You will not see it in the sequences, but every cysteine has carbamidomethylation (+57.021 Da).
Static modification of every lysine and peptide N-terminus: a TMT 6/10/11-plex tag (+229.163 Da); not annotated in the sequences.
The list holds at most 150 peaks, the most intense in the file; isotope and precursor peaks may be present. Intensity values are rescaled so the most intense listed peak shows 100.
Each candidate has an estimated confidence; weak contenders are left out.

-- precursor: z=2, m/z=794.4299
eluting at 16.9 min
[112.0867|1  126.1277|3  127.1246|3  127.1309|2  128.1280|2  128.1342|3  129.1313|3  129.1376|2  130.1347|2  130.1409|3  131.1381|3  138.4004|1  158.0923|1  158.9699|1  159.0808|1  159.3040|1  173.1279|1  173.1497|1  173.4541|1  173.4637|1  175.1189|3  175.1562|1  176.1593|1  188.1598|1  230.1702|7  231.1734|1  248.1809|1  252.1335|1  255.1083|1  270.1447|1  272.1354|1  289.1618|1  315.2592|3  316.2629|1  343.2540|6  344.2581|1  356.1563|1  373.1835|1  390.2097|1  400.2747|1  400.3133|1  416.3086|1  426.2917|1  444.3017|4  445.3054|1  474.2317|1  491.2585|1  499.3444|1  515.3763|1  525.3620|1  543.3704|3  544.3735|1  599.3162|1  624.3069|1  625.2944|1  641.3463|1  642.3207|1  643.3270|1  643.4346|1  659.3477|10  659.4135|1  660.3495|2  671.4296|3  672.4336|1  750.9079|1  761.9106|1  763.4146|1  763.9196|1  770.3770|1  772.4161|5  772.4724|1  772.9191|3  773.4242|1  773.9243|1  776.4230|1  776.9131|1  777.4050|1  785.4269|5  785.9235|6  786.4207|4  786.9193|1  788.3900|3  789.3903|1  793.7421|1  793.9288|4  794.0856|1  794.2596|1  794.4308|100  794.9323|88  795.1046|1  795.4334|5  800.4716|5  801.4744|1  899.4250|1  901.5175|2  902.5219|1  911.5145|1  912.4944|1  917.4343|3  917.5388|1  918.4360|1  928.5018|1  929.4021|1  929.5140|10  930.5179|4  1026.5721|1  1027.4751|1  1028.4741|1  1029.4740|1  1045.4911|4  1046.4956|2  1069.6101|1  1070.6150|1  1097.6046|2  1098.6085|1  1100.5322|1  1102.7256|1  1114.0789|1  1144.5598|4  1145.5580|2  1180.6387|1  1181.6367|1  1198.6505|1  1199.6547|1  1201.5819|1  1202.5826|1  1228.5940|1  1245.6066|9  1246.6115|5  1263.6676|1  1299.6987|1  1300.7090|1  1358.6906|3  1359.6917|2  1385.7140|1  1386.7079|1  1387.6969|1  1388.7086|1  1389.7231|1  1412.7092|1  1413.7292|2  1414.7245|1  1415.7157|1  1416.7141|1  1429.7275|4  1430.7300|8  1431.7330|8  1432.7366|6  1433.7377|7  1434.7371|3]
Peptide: LTVQEEPATTNR [0.99]
Modifications: only the fixed ones | Mass error: -0.9 ppm | Matched intensity: 82% | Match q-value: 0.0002 | Measured neutral mass: 1586.845 Da | Order taken from the database: none
Peak annotations:
mz,ion
794.4308,prec²⁺
794.9323,prec²⁺ 13C
659.3477,y6
929.5140,b6
1245.6066,y11
230.1702,cleaved tag
343.2540,b1
785.9235,prec-NH3²⁺
1246.6115,y11 13C
785.4269,prec-H2O²⁺
800.4716,b5
795.4334,prec²⁺ 13C2
1045.4911,y9
930.5179,b6 13C
444.3017,b2
1144.5598,y10
786.4207,prec-NH3²⁺ 13C
129.1313,tag reporter
543.3704,b3
128.1342,tag reporter
788.3900,y7
131.1381,tag reporter
671.4296,b4
126.1277,tag reporter
315.2592,a1
127.1246,tag reporter
130.1409,tag reporter
175.1189,y1
917.4343,y8
129.1376,tag reporter
660.3495,y6 13C
128.1280,tag reporter
127.1309,tag reporter
1046.4956,y9 13C
130.1347,tag reporter
1145.5580,y10 13C
901.5175,a6
1097.6046,b8
642.3207,y6-NH3
272.1354,y2-NH3
801.4744,b5 13C
918.4360,y8 13C
1198.6505,b9
1028.4741,y9-NH3
789.3903,y7 13C
515.3763,a3
1098.6085,b8 13C
786.9193,prec-NH3²⁺ 13C2
672.4336,b4 13C
158.0923,y1-NH3
344.2581,b1 13C
902.5219,a6 13C
416.3086,a2
373.1835,y3-NH3
1026.5721,b7
231.1734,cleaved tag 13C
1199.6547,b9 13C
445.3054,b2 13C
544.3735,b3 13C
525.3620,b3-H2O
112.0867,immonium R-NH3
772.4724,a5
912.4944,b6-NH3
390.2097,y3
491.2585,y4
270.1447,internal-PAT
643.3270,y6-NH3 13C
643.4346,a4
1181.6367,b9-H2O 13C
289.1618,y2
770.3770,y7-H2O
1180.6387,b9-H2O
1299.6987,b10
1300.7090,b10 13C
899.4250,y8-H2O
1069.6101,a8
252.1335,internal-PAT-H2O
1070.6150,a8 13C
1027.4751,y9-H2O
426.2917,b2-H2O
316.2629,a1 13C
474.2317,y4-NH3
1029.4740,y9-NH3 13C

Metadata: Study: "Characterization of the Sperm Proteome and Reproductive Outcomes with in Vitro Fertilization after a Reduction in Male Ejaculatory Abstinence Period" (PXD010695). The sample was sourced from Homo sapiens. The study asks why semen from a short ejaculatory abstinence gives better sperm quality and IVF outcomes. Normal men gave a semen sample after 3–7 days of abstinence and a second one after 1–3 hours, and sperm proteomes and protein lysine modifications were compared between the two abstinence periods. Recorded for this sample: material: sperm from semen; clinical group: normal. Peptides were generated by digestion with trypsin. The instrument in this experiment was Orbitrap Fusion; ions were fragmented by HCD.